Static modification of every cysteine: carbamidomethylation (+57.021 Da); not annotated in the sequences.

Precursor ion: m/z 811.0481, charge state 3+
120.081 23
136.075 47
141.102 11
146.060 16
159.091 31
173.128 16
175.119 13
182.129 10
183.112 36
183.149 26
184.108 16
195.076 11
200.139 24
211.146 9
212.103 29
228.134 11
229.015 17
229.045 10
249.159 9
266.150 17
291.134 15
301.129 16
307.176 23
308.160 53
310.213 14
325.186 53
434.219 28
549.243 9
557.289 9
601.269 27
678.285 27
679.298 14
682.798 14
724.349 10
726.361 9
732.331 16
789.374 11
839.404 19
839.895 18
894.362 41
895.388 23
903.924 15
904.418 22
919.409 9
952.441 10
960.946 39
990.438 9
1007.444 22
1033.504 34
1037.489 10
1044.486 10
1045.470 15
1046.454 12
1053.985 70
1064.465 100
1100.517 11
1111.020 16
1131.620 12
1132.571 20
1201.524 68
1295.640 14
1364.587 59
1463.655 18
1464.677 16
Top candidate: NPIWNETLVYHGITDEDMQR
Probability correct: 99%
Close rivals: none
Modifications: none | Calculated monoisotopic mass: 2430.1274 Da | Backbone bonds with an ion: 15 of 19 | Species: Homo sapiens | Measured neutral mass: 2430.122 Da | Order not fixed by the main ion series: N1-P2, T7-L8, T14-D15, M18-Q19
Marked peaks: imm(Y) = 136.075 | imm(W) = 159.091 | y1 = 175.119 | internal PI-28 = 183.149 | a2 = 184.108 | b2-17 = 195.076 | internal PI = 211.146 | b2 = 212.103 | internal WN = 301.129 | b3-18 = 307.176 | b3-17 = 308.160 | b3 = 325.186 | y3 = 434.219 | y4 = 549.243 | y10^2 = 601.269 | y5 = 678.285 | y11^2 = 682.798 | y12^2 = 732.331 | y14^2 = 839.404 | y7 = 894.362 | y15^2 = 903.924 | y16-17^2 = 952.441 | y16^2 = 960.946 | y8 = 1007.444 | y17-17^2 = 1045.470 | y9-18 = 1046.454 | y17^2 = 1053.985 | y9 = 1064.465 | y10 = 1201.524 | y11 = 1364.587 | y12 = 1463.655

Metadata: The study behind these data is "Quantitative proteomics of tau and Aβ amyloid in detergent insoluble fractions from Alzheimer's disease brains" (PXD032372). The origin of the sample is Homo sapiens. Sample details: material: frontal cortex; clinical group: Alzheimer's disease. Proteins were cut into peptides with trypsin. Mass spectrometer Orbitrap Eclipse, fragmentation HCD.